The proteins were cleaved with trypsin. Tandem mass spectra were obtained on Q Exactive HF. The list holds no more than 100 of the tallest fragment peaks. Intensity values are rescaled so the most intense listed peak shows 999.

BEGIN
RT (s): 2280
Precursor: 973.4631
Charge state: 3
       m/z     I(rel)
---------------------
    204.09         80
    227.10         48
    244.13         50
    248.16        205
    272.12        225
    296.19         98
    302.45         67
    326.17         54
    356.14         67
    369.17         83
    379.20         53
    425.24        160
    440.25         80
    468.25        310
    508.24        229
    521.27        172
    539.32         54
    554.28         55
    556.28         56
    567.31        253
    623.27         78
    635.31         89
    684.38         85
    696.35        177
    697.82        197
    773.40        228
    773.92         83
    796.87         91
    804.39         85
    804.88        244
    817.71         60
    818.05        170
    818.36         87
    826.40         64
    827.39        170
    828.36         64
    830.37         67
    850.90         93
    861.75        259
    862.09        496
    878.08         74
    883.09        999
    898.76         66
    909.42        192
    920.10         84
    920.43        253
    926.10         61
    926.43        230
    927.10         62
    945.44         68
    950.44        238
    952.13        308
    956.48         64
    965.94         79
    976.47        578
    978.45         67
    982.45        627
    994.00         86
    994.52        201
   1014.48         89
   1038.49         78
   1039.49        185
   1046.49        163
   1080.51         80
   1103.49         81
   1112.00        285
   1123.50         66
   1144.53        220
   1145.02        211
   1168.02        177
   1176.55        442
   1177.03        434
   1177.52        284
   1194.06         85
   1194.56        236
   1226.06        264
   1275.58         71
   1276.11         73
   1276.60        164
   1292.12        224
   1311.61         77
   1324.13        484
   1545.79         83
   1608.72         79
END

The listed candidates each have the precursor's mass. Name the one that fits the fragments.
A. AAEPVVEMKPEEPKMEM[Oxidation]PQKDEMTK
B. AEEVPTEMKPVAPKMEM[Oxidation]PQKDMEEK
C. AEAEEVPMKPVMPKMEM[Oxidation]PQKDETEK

Best fit: A

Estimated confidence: 85%
Not ruled out: AAEPVVEMKPEEPKM[Oxidation]EMPQKDEMTK - 15%
Peak assignments (top candidate):
| m/z | ion |
|---|---|
| 244.13 | a3 |
| 248.16 | y2 |
| 272.12 | b3 |
| 296.19 | internal-PVV |
| 326.17 | internal-EPV |
| 356.14 | internal-PEE |
| 369.17 | b4 |
| 379.20 | y3 |
| 425.24 | internal-EPVV |
| 440.25 | a5 |
| 468.25 | b5 |
| 508.24 | y4 |
| 556.28 | internal-PVVEM |
| 567.31 | b6 |
| 623.27 | y5 |
| 696.35 | b7 |
| 804.88 | y13++ |
| 827.39 | b8 |
| 950.44 | y16-CH4SO++ |
| 976.47 | y8 |
| 982.45 | y16++ |
| 1046.49 | y17++ |
| 1103.49 | y18-NH3++ |
| 1112.00 | y18++ |
| 1123.50 | y9 |
| 1144.53 | y19-CH4SO++ |
| 1168.02 | y19-NH3++ |
| 1176.55 | y19++ |
| 1194.06 | y20-CH4SO++ |
| 1194.56 | y20-CH4SO++ isotope |
| 1226.06 | y20++ |
| 1275.58 | y21++ |
| 1292.12 | y22-CH4SO++ |
| 1324.13 | y22++ |
| 1608.72 | y13 |